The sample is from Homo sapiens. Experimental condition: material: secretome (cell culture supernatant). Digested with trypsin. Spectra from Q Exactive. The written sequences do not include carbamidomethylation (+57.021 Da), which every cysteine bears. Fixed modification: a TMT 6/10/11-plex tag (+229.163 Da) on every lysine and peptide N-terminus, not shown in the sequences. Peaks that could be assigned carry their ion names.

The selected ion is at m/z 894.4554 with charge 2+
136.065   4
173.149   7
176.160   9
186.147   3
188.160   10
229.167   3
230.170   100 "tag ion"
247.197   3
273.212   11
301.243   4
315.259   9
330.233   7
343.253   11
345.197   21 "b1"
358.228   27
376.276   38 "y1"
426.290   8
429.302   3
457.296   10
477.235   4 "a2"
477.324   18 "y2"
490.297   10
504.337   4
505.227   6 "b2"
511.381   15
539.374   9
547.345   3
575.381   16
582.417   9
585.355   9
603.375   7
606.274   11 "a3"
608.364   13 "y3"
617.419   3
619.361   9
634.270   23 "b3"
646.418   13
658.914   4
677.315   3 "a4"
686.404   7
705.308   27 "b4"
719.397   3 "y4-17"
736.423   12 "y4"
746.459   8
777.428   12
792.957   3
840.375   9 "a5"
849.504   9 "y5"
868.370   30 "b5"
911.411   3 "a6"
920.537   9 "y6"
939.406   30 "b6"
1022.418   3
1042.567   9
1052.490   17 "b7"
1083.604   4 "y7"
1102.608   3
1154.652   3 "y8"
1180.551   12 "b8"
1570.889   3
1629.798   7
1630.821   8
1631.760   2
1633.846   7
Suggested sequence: DCEAYALQMTK
Chance of being right: 0.99
Other candidates: none found
Calculated mass: 1786.8999 Da
Mass error: -2.1 ppm
Bond coverage: 10 of 10
Protein match: Exosome RNA helicase MTR4 (MTREX, P42285)
Protein positions: 398-408
Protein's organism: Homo sapiens
Neutral mass: 1786.896 Da
Order not fixed by the main ion series: none